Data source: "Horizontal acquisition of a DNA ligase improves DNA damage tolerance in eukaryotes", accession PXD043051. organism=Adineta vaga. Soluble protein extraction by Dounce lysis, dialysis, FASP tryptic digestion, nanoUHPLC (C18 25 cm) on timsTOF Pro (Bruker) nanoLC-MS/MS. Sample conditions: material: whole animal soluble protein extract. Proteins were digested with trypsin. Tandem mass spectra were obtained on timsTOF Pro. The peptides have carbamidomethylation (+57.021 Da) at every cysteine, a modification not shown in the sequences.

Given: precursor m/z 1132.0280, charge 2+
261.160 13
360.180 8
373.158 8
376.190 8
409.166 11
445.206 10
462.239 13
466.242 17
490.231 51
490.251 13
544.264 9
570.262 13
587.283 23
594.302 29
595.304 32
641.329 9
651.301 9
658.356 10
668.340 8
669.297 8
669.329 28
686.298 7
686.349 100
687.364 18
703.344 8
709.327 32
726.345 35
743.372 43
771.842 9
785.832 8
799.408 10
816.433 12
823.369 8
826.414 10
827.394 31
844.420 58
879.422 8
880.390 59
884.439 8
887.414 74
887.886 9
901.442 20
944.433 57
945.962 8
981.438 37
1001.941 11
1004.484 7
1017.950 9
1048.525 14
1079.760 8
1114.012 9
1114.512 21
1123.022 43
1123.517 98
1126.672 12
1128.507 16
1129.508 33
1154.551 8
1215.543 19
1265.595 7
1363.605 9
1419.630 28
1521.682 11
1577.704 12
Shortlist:
1. FIDNPVGTGFSFTGNDQGYAR (99%)
Modifications: none
Calculated mass: 2262.0342 Da
Precursor error: +3.2 ppm
Matched intensity: 73%
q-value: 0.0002
Residues the ladder does not order: F1-I2, G18-R21
Peaks accounted for:
| m/z | ion |
|---|---|
| 466.242 | y4 |
| 594.302 | y5 |
| 709.327 | y6 |
| 823.369 | y7 |
| 880.390 | y8 |
| 981.438 | y9 |
| 1128.507 | y10 |
| 1215.543 | y11 |
| 1419.630 | y13 |
| 1577.704 | y15 |
| 887.414 | y17++ |
| 944.433 | y18++ |
| 1001.941 | y19++ |
| 261.160 | b2 |
| 376.190 | b3 |
| 490.231 | b4 |
| 587.283 | b5 |
| 686.349 | b6 |
| 743.372 | b7 |
| 844.420 | b8 |
| 901.442 | b9 |
| 570.262 | b5-NH3 |
| 668.340 | b6-H2O |
| 669.329 | b6-NH3 |
| 726.345 | b7-NH3 |
| 826.414 | b8-H2O |
| 827.394 | b8-NH3 |
| 1265.595 | b12-NH3 |
| 658.356 | a6 |
| 1123.022 | precursor-H2O++ |
| 1123.517 | precursor-NH3++ |